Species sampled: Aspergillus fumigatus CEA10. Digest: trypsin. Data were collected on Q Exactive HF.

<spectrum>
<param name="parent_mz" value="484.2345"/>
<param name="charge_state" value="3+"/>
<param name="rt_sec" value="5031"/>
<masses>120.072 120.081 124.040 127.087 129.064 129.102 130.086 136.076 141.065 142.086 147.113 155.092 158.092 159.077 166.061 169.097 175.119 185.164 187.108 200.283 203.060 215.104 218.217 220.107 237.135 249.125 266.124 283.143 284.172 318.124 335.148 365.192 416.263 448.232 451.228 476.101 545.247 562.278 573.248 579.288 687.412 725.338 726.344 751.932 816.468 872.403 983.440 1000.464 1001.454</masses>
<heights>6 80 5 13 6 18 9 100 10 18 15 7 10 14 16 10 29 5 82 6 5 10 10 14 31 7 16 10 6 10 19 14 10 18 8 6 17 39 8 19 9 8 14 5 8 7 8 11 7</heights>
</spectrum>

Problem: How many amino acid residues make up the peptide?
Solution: 11 residues long.

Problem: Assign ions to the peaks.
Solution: imm(Y) at 136.076; a2 at 187.108; imm(F) at 120.081; y4 at 562.278; int VH at 237.135; y1 at 175.119; b5 at 579.288; y2 at 335.148; y3 at 448.232; y4-NH3 at 545.247; int HQ at 266.124; int VHQ at 365.192; y7 at 1000.464; y1-NH3 at 158.092; y2-NH3 at 318.124; b2 at 215.104; y7-NH3 at 983.440; b4 at 451.228; y5 at 725.338; y6 at 872.403

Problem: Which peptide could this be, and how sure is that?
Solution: DVVHQFYNLC[+57.0215]R
Estimated probability: 99%

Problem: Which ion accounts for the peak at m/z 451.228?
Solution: The m/z 451.228 peak is b4, meaning the first 4 residues (DVVH), charge 1+.

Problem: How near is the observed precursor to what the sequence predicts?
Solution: The m/z calculates to 484.2347, so the error is -0.4 ppm.